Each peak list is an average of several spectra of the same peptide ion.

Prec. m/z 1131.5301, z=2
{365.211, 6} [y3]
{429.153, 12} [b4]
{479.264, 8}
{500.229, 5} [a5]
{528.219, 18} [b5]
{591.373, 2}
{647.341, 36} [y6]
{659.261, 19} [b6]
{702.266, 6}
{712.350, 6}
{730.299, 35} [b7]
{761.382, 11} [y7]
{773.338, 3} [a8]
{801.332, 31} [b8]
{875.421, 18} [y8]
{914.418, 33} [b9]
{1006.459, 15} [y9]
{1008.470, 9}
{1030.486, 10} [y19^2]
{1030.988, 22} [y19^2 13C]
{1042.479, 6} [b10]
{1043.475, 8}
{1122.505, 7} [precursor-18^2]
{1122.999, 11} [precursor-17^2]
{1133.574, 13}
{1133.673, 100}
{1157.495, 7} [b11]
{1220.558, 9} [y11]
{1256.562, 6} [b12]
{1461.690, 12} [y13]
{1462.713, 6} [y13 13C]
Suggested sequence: SDPEVMAALQDVMNNPANFAK, high, 99%
Formula: C96H152N26O33S2 | Share of listed intensity explained: 69% | Bond coverage: 14 of 20 | Residues whose order the peaks leave open: S1-D2, P3-E4, P16-N18, F19-K21

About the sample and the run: organism=Zea mays. Fragmentation technique: CID.